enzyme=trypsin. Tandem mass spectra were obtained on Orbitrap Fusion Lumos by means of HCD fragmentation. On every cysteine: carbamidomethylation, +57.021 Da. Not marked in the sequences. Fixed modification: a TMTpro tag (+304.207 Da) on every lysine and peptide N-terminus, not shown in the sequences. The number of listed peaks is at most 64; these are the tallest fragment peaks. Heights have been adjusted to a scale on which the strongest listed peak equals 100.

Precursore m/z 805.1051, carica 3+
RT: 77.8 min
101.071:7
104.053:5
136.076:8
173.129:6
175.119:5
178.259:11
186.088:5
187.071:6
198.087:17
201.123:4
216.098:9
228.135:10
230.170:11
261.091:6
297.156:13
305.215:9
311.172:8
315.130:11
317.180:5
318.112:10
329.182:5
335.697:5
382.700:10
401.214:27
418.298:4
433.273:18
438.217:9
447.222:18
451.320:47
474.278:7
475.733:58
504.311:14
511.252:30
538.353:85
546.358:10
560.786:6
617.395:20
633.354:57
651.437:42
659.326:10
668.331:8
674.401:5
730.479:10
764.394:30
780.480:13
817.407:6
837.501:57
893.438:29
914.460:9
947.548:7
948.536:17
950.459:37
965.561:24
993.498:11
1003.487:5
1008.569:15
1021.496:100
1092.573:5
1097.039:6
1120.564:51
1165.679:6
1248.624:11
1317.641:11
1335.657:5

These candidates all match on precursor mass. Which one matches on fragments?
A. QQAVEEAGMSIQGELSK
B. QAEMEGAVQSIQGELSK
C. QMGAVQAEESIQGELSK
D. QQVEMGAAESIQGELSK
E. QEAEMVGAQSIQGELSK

B = QAEMEGAVQSIQGELSK. Matched b and y ions by option: 10 for A, 17 for B, 10 for C, 10 for D and 13 for E.

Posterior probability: 0.99
Assignments: 101.07 = imm(Q), 104.05 = imm(M), 173.13 = int. SI-CO, 186.09 = int. QG, 187.07 = int. EG, 198.09 = int. QS-H2O, 201.12 = int. SI, 216.10 = int. QS, 228.14 = int. VQ, 261.09 = int. EM, 305.22 = whole tag, 311.17 = int. QSI-H2O, 315.13 = int. QGE, 318.11 = int. MEG, 329.18 = int. QSI, 433.27 = b1, 451.32 = y1, 474.28 = y6-H2O^2+, 504.31 = b2, 538.35 = y2, 633.35 = b3, 651.44 = y3, 764.39 = b4, 780.48 = y4, 837.50 = y5, 893.44 = b5, 947.55 = y6-H2O, 948.54 = y6-NH3, 950.46 = b6, 965.56 = y6, 993.50 = a7, 1003.49 = b7-H2O, 1021.50 = b7, 1092.57 = a8, 1120.56 = b8, 1165.68 = y8, 1248.62 = b9, 1317.64 = b10-H2O, 1335.66 = b10